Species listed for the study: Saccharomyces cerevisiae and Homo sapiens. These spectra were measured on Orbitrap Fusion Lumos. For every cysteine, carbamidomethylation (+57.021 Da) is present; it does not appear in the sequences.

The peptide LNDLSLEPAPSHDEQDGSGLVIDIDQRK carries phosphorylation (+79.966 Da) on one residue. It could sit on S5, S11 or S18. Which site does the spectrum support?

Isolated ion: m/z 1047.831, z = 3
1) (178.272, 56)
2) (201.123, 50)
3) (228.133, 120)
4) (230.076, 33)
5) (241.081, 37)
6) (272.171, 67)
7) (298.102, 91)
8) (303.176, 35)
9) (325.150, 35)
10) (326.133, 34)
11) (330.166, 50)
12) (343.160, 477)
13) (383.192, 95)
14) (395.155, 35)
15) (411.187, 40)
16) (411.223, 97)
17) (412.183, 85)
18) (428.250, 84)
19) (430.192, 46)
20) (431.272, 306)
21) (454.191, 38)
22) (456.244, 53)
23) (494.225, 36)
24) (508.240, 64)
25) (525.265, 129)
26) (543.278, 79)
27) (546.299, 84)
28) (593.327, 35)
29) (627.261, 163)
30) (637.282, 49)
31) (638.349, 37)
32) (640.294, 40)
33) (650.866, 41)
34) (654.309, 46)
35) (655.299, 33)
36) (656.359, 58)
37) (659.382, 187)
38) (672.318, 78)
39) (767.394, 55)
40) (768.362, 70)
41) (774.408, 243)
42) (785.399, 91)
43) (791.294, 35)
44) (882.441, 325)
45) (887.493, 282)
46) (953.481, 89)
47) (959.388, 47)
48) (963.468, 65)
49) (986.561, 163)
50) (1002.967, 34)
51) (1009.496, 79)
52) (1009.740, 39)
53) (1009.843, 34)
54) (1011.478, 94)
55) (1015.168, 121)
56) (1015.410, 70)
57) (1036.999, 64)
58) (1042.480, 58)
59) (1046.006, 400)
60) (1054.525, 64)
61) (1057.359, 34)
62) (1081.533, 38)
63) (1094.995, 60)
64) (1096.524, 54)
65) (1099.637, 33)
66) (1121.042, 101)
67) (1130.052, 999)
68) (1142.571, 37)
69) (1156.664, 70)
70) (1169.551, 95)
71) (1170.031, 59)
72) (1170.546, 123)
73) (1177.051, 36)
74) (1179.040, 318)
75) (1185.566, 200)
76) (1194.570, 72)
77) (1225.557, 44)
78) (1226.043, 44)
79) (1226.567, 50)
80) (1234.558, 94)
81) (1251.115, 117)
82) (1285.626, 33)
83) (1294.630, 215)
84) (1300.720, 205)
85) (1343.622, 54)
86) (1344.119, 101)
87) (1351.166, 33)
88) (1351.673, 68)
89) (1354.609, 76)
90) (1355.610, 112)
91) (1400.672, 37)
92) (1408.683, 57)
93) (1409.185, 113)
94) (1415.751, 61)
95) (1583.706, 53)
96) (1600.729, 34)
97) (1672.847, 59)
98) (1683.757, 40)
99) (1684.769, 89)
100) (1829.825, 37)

Site assignment: S11 (LNDLSLEPAPS[Phospho]HDEQDGSGLVIDIDQRK). b5 at 543.278, b7 at 785.399 and y21 2+ at 1179.040: consistent with S11, not with S5. y12 at 1300.720, b12 at 1354.609 and y13 at 1415.751 can be explained by S11 but not by S18.

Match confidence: confident, 99%
Labelled peaks: 201.12 -> int(LS); 228.13 -> b2; 230.08 -> int(ND); 325.15 -> b3-H2O; 326.13 -> b3-NH3; 330.17 -> int(SLE); 343.16 -> b3; 411.22 -> int(LEPA); 428.25 -> a4; 430.19 -> int(NDLS); 431.27 -> y3; 456.24 -> b4; 525.27 -> b5-H2O; 543.28 -> b5; 546.30 -> y4; 638.35 -> b6-H2O; 650.87 -> y12 2+; 656.36 -> b6; 659.38 -> y5; 767.39 -> b7-H2O; 774.41 -> y6; 785.40 -> b7; 887.49 -> y7; 986.56 -> y8; 1015.17 -> parent-H3PO4 3+; 1046.01 -> y19-H3PO4 2+; 1081.53 -> y20-H3PO4 2+; 1095.00 -> y19 2+; 1099.64 -> y9; 1130.05 -> y21-H3PO4 2+; 1156.66 -> y10; 1170.03 -> y21-H2O 2+; 1170.55 -> y21-H2O 2+ M+1; 1179.04 -> y21 2+; 1194.57 -> y22-H3PO4 2+; 1234.56 -> y22-H2O 2+; 1251.12 -> y23-H3PO4 2+; 1294.63 -> y24-H3PO4 2+; 1300.72 -> y12; 1343.62 -> y24 2+; 1344.12 -> y24 2+ M+1; 1351.17 -> y25-H3PO4 2+; 1351.67 -> y25-H3PO4 2+ M+1; 1354.61 -> b12; 1355.61 -> b12 M+1; 1408.68 -> y26-H3PO4 2+; 1409.19 -> y26-H3PO4 2+ M+1; 1415.75 -> y13; 1672.85 -> y15